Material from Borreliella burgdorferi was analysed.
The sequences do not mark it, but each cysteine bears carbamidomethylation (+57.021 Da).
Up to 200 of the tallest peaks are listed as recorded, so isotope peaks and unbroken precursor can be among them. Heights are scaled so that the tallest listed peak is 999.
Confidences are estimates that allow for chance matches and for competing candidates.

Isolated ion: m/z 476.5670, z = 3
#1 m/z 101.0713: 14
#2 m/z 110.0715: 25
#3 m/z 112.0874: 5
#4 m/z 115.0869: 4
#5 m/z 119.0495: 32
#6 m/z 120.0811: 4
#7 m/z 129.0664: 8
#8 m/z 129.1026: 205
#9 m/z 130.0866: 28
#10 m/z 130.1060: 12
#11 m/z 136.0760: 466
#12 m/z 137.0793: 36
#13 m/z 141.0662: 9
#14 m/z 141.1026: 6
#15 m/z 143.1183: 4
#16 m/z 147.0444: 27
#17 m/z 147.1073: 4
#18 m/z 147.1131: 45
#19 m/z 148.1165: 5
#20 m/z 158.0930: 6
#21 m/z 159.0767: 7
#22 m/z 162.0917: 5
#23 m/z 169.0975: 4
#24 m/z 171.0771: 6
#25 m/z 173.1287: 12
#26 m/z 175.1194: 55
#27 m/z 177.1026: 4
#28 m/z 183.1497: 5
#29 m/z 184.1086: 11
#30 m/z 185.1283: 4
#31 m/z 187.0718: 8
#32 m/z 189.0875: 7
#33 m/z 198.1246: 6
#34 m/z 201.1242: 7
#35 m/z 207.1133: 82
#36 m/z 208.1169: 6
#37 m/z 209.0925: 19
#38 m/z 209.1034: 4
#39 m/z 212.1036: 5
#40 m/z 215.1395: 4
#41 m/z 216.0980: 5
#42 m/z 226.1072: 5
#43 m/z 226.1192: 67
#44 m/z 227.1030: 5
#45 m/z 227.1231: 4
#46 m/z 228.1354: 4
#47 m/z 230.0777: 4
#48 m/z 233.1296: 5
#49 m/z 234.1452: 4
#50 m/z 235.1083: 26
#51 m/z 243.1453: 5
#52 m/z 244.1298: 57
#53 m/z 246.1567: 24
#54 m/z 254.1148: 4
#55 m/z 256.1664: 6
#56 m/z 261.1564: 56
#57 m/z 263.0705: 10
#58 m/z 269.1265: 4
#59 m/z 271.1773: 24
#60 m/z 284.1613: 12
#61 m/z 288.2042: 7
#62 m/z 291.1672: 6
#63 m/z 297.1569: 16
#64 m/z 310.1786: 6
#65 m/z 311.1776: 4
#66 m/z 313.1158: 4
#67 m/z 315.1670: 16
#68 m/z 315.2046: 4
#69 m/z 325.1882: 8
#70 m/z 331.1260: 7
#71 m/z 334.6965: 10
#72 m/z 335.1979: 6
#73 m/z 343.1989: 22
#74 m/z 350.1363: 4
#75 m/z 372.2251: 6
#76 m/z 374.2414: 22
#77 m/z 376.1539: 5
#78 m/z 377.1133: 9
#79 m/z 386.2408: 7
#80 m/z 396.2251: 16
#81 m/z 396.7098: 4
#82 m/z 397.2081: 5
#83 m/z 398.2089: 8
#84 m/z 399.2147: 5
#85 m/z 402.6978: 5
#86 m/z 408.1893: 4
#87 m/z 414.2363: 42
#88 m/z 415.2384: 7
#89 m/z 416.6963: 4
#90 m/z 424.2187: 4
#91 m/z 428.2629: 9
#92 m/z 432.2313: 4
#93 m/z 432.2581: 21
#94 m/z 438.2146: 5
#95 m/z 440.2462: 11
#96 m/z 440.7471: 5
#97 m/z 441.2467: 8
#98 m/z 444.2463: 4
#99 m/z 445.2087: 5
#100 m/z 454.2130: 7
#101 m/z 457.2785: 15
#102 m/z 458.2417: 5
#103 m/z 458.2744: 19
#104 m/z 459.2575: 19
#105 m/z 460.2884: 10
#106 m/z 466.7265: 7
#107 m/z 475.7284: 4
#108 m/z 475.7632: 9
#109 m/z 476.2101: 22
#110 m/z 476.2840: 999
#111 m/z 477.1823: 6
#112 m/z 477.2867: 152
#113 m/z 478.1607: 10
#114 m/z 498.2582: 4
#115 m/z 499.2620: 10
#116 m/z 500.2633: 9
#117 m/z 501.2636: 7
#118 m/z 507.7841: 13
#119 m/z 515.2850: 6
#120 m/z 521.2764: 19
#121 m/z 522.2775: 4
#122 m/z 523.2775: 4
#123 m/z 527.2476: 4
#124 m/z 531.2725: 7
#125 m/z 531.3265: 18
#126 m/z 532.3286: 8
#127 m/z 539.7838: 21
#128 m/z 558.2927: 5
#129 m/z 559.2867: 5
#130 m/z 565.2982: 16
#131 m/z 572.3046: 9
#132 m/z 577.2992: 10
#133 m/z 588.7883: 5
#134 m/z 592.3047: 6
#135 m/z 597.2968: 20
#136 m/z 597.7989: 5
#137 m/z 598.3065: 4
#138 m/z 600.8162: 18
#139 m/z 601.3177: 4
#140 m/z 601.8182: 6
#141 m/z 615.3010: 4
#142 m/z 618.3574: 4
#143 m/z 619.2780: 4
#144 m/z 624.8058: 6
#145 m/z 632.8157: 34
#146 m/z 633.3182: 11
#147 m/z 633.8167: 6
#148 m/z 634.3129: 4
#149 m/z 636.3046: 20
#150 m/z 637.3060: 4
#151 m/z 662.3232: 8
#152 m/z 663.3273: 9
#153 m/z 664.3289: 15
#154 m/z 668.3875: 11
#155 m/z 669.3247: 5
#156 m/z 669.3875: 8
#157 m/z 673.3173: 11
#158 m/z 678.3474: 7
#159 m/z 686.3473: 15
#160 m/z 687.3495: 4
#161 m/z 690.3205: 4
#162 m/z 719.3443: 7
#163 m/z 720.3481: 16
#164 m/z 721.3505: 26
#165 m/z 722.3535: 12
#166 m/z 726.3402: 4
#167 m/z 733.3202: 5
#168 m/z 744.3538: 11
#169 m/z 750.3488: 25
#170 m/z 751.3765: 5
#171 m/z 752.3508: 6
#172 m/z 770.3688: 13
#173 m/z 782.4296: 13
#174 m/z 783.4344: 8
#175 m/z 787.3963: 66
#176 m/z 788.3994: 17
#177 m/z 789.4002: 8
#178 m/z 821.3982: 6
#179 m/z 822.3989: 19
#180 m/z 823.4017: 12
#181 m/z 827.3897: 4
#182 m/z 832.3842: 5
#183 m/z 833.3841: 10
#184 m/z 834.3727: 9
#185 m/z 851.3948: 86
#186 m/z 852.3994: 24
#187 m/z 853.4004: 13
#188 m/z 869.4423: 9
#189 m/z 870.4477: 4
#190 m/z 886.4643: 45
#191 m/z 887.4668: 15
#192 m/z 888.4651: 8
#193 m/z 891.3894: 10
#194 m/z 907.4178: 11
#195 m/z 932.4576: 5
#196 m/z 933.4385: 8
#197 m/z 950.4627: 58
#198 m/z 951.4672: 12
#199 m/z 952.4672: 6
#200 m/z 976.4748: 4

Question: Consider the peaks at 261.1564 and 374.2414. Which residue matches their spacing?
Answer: The two peaks differ by 113.0850; this matches leucine or isoleucine (L/I), residue mass 113.0841.

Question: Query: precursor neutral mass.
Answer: Multiplying (m/z − 1.00728) by 3 gives a neutral mass of 1426.679 Da.

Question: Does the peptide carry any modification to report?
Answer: Yes, report oxidation on M9.

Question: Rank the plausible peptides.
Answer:
- YADKVTNDM[Oxidation]INK | very strong, 99%

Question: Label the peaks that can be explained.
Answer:
147.1131 y1
261.1564 y2
374.2414 y3
521.2764 y4
636.3046 y5
750.3488 y6
851.3948 y7
950.4627 y8
539.7838 y9²⁺
597.2968 y10²⁺
632.8157 y11²⁺
235.1083 b2
350.1363 b3
577.2992 b5
678.3474 b6
907.4178 b8
454.2130 b8²⁺
129.1026 y1-H2O
130.0866 y1-NH3
243.1453 y2-H2O
244.1298 y2-NH3
457.2785 y4-CH4SO
572.3046 y5-CH4SO
619.2780 y5-NH3
686.3473 y6-CH4SO
733.3202 y6-NH3
787.3963 y7-CH4SO
833.3841 y7-H2O
834.3727 y7-NH3
886.4643 y8-CH4SO
932.4576 y8-H2O
933.4385 y8-NH3
466.7265 y8-H2O²⁺
507.7841 y9-CH4SO²⁺
531.2725 y9-NH3²⁺
565.2982 y10-CH4SO²⁺
588.7883 y10-NH3²⁺
600.8162 y11-CH4SO²⁺
559.2867 b5-H2O
445.2087 b8-H2O²⁺
207.1133 a2
159.0767 internal AD-CO
173.1287 internal VT-CO
187.0718 internal AD
201.1242 internal VT
216.0980 internal TN
228.1354 internal IN
230.0777 internal ND
263.0705 internal DM[Oxidation]
313.1158 internal TND-H2O
315.1670 internal ADK
331.1260 internal TND
343.1989 internal DKV
376.1539 internal DM[Oxidation]I
377.1133 internal NDM[Oxidation]
414.2363 internal ADKV
444.2463 internal DKVT
478.1607 internal TNDM[Oxidation]
136.0760 immonium Y
130.1060 y1-H2O isotope
137.0793 immonium Y isotope
148.1165 y1 isotope
208.1169 a2 isotope
415.2384 internal ADKV isotope
522.2775 y4 isotope
597.7989 y10²⁺ isotope
598.3065 y10²⁺ 2nd isotope
601.3177 y11-CH4SO²⁺ isotope
601.8182 y11-CH4SO²⁺ 2nd isotope
633.3182 y11²⁺ isotope
633.8167 y11²⁺ 2nd isotope
634.3129 y11²⁺ 3rd isotope
637.3060 y5 isotope
687.3495 y6-CH4SO isotope
788.3994 y7-CH4SO isotope
789.4002 y7-CH4SO 2nd isotope
852.3994 y7 isotope
853.4004 y7 2nd isotope
887.4668 y8-CH4SO isotope
888.4651 y8-CH4SO 2nd isotope
951.4672 y8 isotope
952.4672 y8 2nd isotope

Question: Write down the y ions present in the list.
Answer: y1, y2, y3, y4, y5, y6, y7, y8, y9, y10 and y11.